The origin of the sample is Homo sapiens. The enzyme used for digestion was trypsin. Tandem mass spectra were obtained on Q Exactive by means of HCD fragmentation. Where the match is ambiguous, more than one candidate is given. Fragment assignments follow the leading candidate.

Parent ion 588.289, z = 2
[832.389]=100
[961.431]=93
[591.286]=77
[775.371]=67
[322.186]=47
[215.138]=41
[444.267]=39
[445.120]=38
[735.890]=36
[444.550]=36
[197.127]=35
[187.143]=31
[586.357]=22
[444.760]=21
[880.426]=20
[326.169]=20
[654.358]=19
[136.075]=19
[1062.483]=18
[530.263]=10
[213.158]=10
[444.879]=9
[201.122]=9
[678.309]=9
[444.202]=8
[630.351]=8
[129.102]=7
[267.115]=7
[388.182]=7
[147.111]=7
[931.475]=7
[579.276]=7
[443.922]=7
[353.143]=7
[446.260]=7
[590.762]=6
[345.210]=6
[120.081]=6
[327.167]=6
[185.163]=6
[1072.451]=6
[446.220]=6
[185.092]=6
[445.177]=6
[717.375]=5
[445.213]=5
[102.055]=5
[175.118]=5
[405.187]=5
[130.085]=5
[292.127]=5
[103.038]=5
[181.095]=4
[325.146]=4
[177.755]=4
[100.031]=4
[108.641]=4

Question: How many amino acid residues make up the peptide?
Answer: 11 residues in total.

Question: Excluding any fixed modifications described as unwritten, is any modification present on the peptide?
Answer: No, there is none to report.

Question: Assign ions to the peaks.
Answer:
102.055,imm E
120.081,imm F
175.118,y1
185.092,internal-PS
187.143,a2
197.127,b2-18
215.138,b2
322.186,y2
326.169,b3-18
579.276,precursor-18(2+)
591.286,y5
678.309,y6
775.371,y7
832.389,y8
961.431,y9
1062.483,y10

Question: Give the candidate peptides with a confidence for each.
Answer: LTEGPSPGDFR (secure, 99%)

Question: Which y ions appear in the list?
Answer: y1, y2, y5, y6, y7, y8, y9 and y10.

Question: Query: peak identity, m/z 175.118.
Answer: The peak at m/z 175.118 is assigned to y1, which represents the last residue (R), charge 1+.